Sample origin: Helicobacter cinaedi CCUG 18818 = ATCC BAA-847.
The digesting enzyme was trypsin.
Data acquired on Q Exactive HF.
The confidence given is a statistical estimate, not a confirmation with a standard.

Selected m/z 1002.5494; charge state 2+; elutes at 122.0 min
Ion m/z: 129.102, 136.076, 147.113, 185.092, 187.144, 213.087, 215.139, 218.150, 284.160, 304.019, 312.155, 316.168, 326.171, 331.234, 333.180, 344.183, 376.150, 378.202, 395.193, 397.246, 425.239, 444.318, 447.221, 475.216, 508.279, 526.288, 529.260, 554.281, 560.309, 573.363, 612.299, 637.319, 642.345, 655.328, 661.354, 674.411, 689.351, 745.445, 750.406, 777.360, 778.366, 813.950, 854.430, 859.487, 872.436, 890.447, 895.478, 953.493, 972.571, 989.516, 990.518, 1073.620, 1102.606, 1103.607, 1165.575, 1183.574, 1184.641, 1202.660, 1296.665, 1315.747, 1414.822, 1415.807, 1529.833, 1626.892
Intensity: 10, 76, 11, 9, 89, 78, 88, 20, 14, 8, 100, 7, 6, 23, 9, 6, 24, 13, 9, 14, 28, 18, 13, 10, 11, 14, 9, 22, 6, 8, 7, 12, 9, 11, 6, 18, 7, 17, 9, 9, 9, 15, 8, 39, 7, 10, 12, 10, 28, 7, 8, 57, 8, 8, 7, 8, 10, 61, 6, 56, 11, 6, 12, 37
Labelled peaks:
129.102 y1-H2O
136.076 Imm-Y
147.113 y1
185.092 int. PD-CO
187.144 a2
213.087 int. PD
215.139 b2
218.150 y2
312.155 int. PDV
326.171 int. LET-H2O
331.234 y3
344.183 int. LET
376.150 int. YPD
378.202 b3
425.239 int. PDVL
444.318 y4
475.216 int. YPDV
554.281 int. PDVLE
573.363 y5
655.328 int. PDVLET
661.354 a6
674.411 y6
689.351 b6
745.445 y7
813.950 y15²⁺
859.487 y8
895.478 y16²⁺
972.571 y9
1073.620 y10
1184.641 y11-H2O
1202.660 y11
1315.747 y12
1414.822 y13
1529.833 y14
1626.892 y15
Top hit: TLYPDVLETLNATEILAK
Chance of being right: 99%
Mods: none; Theoretical neutral mass: 2003.0827 Da; Mass error: +0.8 ppm; Explained intensity: 80%; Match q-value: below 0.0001; Taxon: Helicobacter cinaedi